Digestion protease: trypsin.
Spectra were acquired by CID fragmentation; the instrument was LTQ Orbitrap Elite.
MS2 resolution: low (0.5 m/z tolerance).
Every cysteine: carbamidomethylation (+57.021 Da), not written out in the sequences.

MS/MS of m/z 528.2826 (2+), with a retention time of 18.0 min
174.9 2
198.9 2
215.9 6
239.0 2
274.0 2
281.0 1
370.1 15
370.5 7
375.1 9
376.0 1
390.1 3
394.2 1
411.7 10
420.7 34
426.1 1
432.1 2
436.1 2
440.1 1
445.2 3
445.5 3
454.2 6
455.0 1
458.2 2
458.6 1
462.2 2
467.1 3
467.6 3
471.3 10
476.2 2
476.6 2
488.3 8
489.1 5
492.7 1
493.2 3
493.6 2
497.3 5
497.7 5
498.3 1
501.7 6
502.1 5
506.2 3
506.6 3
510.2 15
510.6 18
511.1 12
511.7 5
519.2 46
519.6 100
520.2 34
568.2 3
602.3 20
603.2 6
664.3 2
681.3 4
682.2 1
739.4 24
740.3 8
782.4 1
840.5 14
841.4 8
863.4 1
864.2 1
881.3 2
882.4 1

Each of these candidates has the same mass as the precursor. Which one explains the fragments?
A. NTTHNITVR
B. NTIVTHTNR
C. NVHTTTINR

It's A: NTTHNITVR. Ion matches (b and y): 16 for A, 7 for B and 3 for C.

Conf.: 0.99
Matched peaks:
  375.1 y3
  488.3 y4
  602.3 y5
  739.4 y6
  370.1 y6(2+)
  840.5 y7
  420.7 y7(2+)
  454.2 b4
  568.2 b5
  681.3 b6
  881.3 b8
  411.7 y7-H2O(2+)
  436.1 b4-H2O
  471.3 y8(2+) or y4-NH3
  519.6 p-H2O(2+)
  376.0 y3 M+1
  455.0 b4 M+1
  603.2 y5 M+1
  682.2 b6 M+1
  740.3 y6 M+1
  841.4 y7 M+1
  882.4 b8 M+1